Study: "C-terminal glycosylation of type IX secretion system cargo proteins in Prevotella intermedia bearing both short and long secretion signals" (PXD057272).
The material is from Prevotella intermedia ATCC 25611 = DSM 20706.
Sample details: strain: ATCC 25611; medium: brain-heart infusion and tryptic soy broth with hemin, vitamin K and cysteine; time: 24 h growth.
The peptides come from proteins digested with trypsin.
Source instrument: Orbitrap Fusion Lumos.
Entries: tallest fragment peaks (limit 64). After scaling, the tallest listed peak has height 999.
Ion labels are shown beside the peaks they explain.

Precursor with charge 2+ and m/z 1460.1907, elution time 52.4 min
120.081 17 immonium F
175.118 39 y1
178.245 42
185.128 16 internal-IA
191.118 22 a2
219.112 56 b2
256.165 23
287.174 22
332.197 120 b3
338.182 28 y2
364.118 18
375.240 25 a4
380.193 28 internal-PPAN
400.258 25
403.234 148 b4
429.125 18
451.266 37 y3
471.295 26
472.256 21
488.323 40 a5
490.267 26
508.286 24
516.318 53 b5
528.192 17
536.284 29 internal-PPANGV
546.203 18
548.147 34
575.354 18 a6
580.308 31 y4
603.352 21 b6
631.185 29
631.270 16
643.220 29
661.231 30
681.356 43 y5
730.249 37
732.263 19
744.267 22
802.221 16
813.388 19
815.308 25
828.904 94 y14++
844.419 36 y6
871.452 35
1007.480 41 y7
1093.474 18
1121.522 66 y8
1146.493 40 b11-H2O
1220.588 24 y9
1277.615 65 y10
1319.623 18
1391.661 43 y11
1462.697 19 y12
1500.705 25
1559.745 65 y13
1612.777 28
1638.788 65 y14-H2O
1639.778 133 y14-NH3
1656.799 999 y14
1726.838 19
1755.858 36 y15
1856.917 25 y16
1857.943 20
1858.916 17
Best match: AFIALSDDDDTVPPANGVNYYTELYR (near certain)
Mods: none
Elemental formula: C131H191N31O45
Calculated monoisotopic mass: 2918.3610 Da
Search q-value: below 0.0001
Observed mass: 2918.367 Da